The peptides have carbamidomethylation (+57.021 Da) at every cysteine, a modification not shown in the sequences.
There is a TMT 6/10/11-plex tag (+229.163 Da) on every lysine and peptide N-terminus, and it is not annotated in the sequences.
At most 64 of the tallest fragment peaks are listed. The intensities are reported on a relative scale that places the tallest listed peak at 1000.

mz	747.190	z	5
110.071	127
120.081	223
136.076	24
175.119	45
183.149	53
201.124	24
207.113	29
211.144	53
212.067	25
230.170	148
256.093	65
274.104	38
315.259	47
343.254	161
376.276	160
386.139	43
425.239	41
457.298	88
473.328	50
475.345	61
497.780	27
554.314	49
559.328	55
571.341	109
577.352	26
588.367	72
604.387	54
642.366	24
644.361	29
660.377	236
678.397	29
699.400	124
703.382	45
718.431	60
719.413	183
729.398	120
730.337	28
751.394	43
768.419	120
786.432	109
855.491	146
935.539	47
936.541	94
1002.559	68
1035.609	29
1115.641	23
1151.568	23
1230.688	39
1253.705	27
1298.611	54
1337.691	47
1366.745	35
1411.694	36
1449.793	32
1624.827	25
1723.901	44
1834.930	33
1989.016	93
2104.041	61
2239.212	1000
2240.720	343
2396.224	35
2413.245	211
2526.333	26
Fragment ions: 110.071 [Imm-H]; 120.081 [Imm-F]; 183.149 [internal-LP-CO]; 211.144 [internal-LP]; 230.170 [cleaved tag]; 256.093 [internal-GTD-H2O]; 274.104 [internal-GTD]; 315.259 [a1]; 343.254 [b1]; 376.276 [y1]; 425.239 [internal-PLVD]; 457.298 [b2]; 475.345 [y2]; 554.314 [b3-NH3]; 571.341 [b3]; 604.387 [y3]; 699.400 [b4]; 718.431 [y4]; 768.419 [b5-H2O]; 786.432 [b5]; 855.491 [y5]; 1002.559 [y6]; 1115.641 [y7]; 1366.745 [y9]; 1624.827 [y11]; 1723.901 [y12]; 1834.930 [y13-NH3]; 1989.016 [y14]; 2104.041 [y15]; 2396.224 [y18-NH3]; 2413.245 [y18]; 2526.333 [y19]
What it could be:
#1 LNNQSFGTDLPLVDHQVEEHNIFHNEVK 99%
Formula: C160[13C]8H257N43[15N]2O51
Calculated monoisotopic mass: 3730.9109 Da
Cleavages seen: 19 of 27
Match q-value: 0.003
Protein match: Periplakin (PPL, O60437)
Location: 149-176
Taxon: Homo sapiens
Neutral mass: 3730.914 Da

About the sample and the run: Sample origin: Homo sapiens. For digestion, trypsin was used. The mass spectrometer used for acquisition was Q Exactive HF-X. Processing: isotope clusters collapsed and converted to charge 1; other peaks left as measured.